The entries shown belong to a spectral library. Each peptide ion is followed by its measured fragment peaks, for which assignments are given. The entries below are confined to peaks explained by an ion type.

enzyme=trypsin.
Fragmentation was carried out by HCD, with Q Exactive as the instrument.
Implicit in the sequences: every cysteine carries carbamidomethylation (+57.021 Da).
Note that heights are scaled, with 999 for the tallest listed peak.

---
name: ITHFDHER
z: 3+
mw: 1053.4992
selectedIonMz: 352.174
mz: [110.071, 112.087, 120.081, 175.118, 187.144, 211.118, 215.139, 221.103, 239.113, 253.093, 257.140, 267.108, 280.794, 285.134, 304.160, 400.161, 420.690, 441.220, 471.214, 529.200, 556.246, 685.299, 703.314]
relInt: [999, 35, 107, 388, 115, 81, 39, 72, 413, 45, 78, 52, 67, 100, 118, 94, 272, 448, 41, 39, 195, 34, 517]
ann: ["immonium H", "immonium R-NH3", "immonium F", "y1+", "a2+", "internal TH-CO", "b2+", "internal TH-H2O", "internal TH", "internal DH", "internal HF-CO", "internal HE", "y6+++", "internal HF", "y2+", "internal HFD", "y6++", "y3+", "y7++", "internal FDHE", "y4+", "y5-H2O+", "y5+"]
Posterior probability: 99%